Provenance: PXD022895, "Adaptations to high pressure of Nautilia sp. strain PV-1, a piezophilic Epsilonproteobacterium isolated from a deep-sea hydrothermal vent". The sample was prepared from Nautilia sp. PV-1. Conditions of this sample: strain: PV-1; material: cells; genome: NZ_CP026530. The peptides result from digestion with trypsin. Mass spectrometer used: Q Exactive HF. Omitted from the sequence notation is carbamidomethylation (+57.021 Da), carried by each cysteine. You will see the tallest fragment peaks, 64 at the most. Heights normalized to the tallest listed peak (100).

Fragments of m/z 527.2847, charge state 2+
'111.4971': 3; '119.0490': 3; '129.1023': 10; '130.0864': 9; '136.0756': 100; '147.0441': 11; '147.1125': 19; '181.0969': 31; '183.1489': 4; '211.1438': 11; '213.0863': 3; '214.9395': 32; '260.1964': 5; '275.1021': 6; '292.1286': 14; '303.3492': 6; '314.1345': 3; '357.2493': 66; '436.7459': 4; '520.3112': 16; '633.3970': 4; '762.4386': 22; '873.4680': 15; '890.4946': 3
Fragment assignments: {"147.1125": "y(1) +K", "260.1964": "y(2) +L", "357.2493": "y(3) +P", "520.3112": "y(4) +Y", "633.3970": "y(5) +L", "762.4386": "y(6) +E", "890.4946": "y(7) +Q", "292.1286": "b(2) +YQ", "129.1023": "y(1)-H2O", "130.0864": "y(1)-NH3", "873.4680": "y(7)-NH3", "436.7459": "y(7)-H2O++", "275.1021": "b(2)-NH3", "183.1489": "internal PL-CO", "211.1438": "internal PL", "136.0756": "imm Y"}
Candidates:
1. YQELYPLK, probability 0.99
Chemical formula: C51H76N10O14 | Calculated monoisotopic mass: 1052.5542 Da | Precursor error: +0.6 ppm | Bonds covered: 7 of 7 | Neutral mass: 1052.555 Da